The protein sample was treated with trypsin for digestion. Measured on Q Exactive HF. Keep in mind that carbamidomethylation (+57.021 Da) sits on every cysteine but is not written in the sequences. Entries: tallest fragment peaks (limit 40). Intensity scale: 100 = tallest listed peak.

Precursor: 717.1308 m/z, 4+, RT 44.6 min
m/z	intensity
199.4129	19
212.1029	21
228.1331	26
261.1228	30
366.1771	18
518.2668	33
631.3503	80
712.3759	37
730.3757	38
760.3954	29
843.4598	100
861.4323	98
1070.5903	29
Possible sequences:
  RSANSLTLINPTPYYLTVTELNAGTR: fairly high
Mods: none | Precursor mass error: -3.2 ppm | Matched intensity: 93% | Backbone bonds with an ion: 7 of 25 | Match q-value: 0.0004 | Order not shown by the fragments: R1-T7, I9-N10, P11-V18, N22-R26
Annotation: b8 at 843.4598 | y8 at 861.4323 | y6 at 631.3503 | b7 at 730.3757 | b7-H2O at 712.3759 | y5 at 518.2668 | PY internal at 261.1228 | y7 at 760.3954 | b10 at 1070.5903 | IN internal at 228.1331 | NP internal at 212.1029